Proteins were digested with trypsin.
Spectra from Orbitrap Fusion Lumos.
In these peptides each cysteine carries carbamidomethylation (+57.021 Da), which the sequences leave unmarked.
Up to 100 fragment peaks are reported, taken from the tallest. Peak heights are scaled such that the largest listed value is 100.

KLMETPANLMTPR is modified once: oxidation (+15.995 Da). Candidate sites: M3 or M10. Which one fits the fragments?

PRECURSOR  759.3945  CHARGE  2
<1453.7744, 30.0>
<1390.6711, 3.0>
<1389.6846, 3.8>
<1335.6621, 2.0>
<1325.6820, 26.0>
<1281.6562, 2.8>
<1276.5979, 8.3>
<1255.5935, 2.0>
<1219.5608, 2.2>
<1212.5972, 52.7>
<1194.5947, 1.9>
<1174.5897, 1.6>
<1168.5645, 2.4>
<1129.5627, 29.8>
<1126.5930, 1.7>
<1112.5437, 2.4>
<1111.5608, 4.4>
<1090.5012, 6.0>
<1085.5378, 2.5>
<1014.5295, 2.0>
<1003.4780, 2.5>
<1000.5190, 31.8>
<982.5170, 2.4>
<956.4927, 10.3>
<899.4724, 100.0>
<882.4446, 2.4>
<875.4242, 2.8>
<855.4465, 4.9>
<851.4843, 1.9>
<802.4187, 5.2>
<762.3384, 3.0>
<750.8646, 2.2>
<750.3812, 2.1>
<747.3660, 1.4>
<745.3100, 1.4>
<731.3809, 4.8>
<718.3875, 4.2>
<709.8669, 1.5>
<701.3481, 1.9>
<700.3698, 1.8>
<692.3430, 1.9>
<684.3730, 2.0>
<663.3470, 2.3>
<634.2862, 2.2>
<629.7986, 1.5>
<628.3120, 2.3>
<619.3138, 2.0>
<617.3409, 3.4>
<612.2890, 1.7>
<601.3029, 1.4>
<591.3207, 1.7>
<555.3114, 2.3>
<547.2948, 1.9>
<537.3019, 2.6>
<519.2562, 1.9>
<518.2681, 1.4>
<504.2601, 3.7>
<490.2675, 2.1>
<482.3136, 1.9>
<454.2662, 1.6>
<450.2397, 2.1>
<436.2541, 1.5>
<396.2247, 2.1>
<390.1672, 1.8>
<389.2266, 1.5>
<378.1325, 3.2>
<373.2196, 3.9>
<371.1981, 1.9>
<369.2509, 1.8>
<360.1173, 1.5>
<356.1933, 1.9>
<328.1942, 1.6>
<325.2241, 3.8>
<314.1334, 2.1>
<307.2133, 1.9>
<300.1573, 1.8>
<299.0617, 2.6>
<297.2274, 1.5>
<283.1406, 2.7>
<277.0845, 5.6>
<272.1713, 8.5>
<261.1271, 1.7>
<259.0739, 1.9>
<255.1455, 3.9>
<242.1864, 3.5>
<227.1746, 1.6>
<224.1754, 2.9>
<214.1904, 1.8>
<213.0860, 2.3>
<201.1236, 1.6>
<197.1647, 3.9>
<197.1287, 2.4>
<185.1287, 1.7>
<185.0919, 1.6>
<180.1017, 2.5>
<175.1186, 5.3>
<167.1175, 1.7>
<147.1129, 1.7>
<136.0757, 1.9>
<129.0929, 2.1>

M3 is the site: KLM(+15.99)ETPANLMTPR. Agreement with y_8 at 899.4724, y_9 at 1000.5190 and y_10 at 1129.5627 is found for M3 but not for M10.

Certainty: near certain
Peak annotations:
175.1186,y_1
272.1713,y_2
373.2196,y_3
504.2601,y_4
617.3409,y_5
731.3809,y_6
802.4187,y_7
899.4724,y_8
450.2397,y_8^2
1000.5190,y_9
1129.5627,y_10
1276.5979,y_11
1389.6846,y_12
242.1864,b_2
389.2266,b_3
518.2681,b_4
619.3138,b_5
1014.5295,b_9
255.1455,y_2-17
356.1933,y_3-17
882.4446,y_8-17
982.5170,y_9-18
1111.5608,y_10-18
1112.5437,y_10-17
1212.5972,y_11-64
629.7986,y_11-18^2
1325.6820,y_12-64
224.1754,b_2-18
325.2241,b_3-64
454.2662,b_4-64
555.3114,b_5-64
601.3029,b_5-18
214.1904,a_2
490.2675,a_4
750.3812,precursor-18^2
259.0739,internal-M(+15.99)E-18
261.1271,internal-LM(+15.99)
277.0845,internal-M(+15.99)E
283.1406,internal-PAN
378.1325,internal-M(+15.99)ET
390.1672,internal-LM(+15.99)E
396.2247,internal-PANL
628.3120,internal-PANLMT
Further peaks fit a co-eluting peptide: ADLESQLQDTQDR, charge 2, m/z 759.86; its peaks: b_3 300.1573, y_6 762.3384, y_7 875.4242, y_8 1003.4780, y_10 1219.5608